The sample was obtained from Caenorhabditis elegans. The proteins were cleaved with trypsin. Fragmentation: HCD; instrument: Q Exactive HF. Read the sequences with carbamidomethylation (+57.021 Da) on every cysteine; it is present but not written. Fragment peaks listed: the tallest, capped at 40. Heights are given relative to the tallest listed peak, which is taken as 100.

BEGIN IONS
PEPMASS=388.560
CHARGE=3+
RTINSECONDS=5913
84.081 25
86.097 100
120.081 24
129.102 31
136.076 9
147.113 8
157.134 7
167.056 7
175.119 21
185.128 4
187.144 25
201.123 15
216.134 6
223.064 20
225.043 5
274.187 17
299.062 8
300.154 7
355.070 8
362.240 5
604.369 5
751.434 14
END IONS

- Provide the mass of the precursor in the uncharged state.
  1162.658 Da, from (m/z − 1.00728) × 3.

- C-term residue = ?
  K, lysine.

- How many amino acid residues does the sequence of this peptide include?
  Residue count: 10.

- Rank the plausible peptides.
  {"LADLFELSKK": "confident, 99%"}

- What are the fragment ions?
  Imm-L/I at 86.097, y1-18 at 129.102, Imm-K-17 at 84.081, Imm-F at 120.081, int. LS at 201.123, y6 at 751.434, y1 at 147.113, a2 at 157.134, b3 at 300.154, int. SK at 216.134, y3 at 362.240, y5 at 604.369, b2 at 185.128

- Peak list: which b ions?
  b2 and b3.

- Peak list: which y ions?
  y1, y3, y5 and y6.

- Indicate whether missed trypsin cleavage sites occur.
  1 missed: after K9.

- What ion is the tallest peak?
  Ion Imm-L/I is the peak at m/z 86.097: the immonium ion of leucine or isoleucine.